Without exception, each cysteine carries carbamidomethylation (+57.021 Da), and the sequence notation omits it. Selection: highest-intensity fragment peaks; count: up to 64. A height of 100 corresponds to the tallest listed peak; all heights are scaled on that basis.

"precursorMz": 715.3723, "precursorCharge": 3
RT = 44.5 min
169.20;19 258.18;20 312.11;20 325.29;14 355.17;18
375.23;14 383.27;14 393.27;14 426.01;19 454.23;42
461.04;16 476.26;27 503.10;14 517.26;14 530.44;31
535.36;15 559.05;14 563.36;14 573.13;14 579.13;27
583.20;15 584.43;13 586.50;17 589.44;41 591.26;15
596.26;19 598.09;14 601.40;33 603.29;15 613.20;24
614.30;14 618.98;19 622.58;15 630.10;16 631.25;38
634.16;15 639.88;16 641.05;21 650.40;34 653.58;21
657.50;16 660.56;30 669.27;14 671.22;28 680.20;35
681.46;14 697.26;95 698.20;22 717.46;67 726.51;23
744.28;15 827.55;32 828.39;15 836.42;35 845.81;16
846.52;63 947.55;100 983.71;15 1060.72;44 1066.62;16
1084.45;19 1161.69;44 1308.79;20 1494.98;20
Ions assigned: b3+ (258.18) | b4+ (355.17) | y3+ (375.23) | b5+ (454.23) | y4+ (476.26) | y5+ (589.44) | b12-H2O++ (641.05) | b7+ (650.40) | y6+ (660.56) | y7+ (717.46) | b8+ (836.42) | y8+ (846.52) | y9+ (947.55) | b9+ (983.71) | y10+ (1060.72) | b10-H2O+ (1066.62) | y11+ (1161.69) | y12+ (1308.79)
Putative peptide: AADPVPVWFTLTEGALTEAR
Match confidence: confident, 99%
Modified residues: none; Calculated mass: 2143.0950 Da; Explained intensity: 41%; Backbone bonds with an ion: 14 of 19; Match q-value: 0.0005; Measured neutral mass: 2143.095 Da; Order not fixed by the main ion series: A1-D3, P6-V7, E18-R20

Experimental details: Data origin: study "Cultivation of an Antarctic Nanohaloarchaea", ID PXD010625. Sample conditions: run type: fraction series; organism: Candidatus Nanohaloarchaeum antarcticus with Halorubrum lacusprofundi (enrichment co-culture); material: cells (whole cell protein extract); extract: SDS-PAGE gel slice, in-gel trypsin digest; fraction: gel slice 175-315 kDa. Protein digestion was performed with trypsin. The instrument in this experiment was Orbitrap Fusion Lumos. MS2 resolution: low (0.5 m/z tolerance).